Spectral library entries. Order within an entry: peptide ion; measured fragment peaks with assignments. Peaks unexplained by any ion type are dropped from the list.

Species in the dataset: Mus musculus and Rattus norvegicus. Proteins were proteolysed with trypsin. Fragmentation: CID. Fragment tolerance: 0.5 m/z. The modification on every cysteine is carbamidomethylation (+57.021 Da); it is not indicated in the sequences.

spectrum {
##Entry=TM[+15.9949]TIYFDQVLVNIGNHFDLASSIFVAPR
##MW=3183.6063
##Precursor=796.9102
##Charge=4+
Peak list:
272.13,60 = y2
343.19,149 = y3
442.28,238 = y4
571.32,42 = y5-H2O
589.36,999 = y5
590.32,229 = y5 isotope
702.32,180 = y6
806.80,100 = b14++ or y15-H2O++
816.37,239 = y15++
876.52,148 = y8
877.69,75 = y8 isotope
888.54,56 = b7
929.61,126 = y17++ or y9-H2O
932.43,99 = b16++
947.54,70 = y9
979.15,69 = y18++
1005.61,107 = b17++
1035.87,107 = y19++
1042.56,37 = y10-H2O
1063.26,816 = b18++
1110.71,123 = b19-H2O++
1115.62,104 = b9
1119.84,310 = b19++
1155.03,130 = b20++
1233.32,302 = b22-H2O++
1298.73,66 = b23++
}
P(correct): 0.99

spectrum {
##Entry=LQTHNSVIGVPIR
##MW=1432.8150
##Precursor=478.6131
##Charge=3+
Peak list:
242.07,77 = b2
327.63,117 = y6++
385.19,726 = y3
386.18,93 = y3 isotope
390.74,238 = b7++
438.48,285 = b8-H2O++
447.35,299 = b8++
484.32,115 = y4
485.34,43 = y4 isotope
525.35,177 = b10++
541.33,999 = y5
542.36,202 = y5 isotope
596.99,232 = y11++
654.43,452 = y6
655.40,154 = y6 isotope
681.39,47 = b6
780.39,316 = b7
781.41,97 = b7 isotope
}
P(correct): 0.99

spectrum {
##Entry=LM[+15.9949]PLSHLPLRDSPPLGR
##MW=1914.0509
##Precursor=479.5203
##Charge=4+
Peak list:
180.01,103 = b3++
261.12,33 = b2
348.20,38 = b6++
404.63,22 = b7++
552.50,999 = y15+++
554.44,324 = y10++
610.98,47 = y11++
723.10,65 = y13++
}
P(correct): 0.99